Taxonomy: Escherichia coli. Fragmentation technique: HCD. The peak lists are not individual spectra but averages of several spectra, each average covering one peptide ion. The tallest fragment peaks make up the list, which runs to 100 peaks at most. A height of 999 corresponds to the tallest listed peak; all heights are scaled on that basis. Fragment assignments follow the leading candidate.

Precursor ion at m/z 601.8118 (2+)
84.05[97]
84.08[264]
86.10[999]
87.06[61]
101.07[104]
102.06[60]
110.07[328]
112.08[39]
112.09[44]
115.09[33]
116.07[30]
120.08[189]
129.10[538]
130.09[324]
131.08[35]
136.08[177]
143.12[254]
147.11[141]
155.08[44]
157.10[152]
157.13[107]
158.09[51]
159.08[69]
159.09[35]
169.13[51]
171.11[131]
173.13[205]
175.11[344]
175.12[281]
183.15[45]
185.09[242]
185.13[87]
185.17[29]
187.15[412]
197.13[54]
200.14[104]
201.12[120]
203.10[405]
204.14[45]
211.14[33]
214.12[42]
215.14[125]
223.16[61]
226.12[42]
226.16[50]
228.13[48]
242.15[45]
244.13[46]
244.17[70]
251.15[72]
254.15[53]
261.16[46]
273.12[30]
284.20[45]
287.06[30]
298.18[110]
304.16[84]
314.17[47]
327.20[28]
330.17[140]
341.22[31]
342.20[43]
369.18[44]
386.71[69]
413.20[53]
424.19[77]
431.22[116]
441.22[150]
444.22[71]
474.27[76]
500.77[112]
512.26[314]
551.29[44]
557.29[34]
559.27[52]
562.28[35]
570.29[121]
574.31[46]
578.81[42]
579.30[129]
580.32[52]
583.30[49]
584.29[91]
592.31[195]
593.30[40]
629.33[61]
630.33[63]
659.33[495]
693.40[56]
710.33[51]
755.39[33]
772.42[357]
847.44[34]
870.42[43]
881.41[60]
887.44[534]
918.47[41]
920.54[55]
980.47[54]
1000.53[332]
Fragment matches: 84.05 is immonium E-H2O, 86.10 is immonium L/I, 102.06 is immonium E, 110.07 is immonium H, 112.09 is immonium R-NH3, 120.08 is immonium F, 158.09 is y1-NH3, 175.11 is a2, 175.12 is y1, 185.09 is b2-H2O, 187.15 is TL-CO internal, 197.13 is TL-H2O internal, 203.10 is b2, 215.14 is TL internal, 261.16 is LF internal, 298.18 is b3-H2O, 304.16 is y2, 330.17 is y5^2+, 342.20 is LDL internal, 386.71 is y6^2+, 413.20 is b4-H2O, 424.19 is y3-NH3, 431.22 is b4, 441.22 is y3, 444.22 is y7^2+, 500.77 is y8^2+, 512.26 is y4, 551.29 is y9^2+, 593.30 is precursor-NH3^2+, 659.33 is y5, 755.39 is y6-NH3, 772.42 is y6, 870.42 is y7-NH3, 887.44 is y7, 1000.53 is y8
Top candidate: TTLDLFAHER
Probability correct: 0.99
Modifications: none
Elemental formula: C53H83N15O17
Theoretical neutral mass: 1201.6091 Da
Backbone bonds with an ion: 9 of 9
Species: Escherichia coli
Residues whose order the peaks leave open: none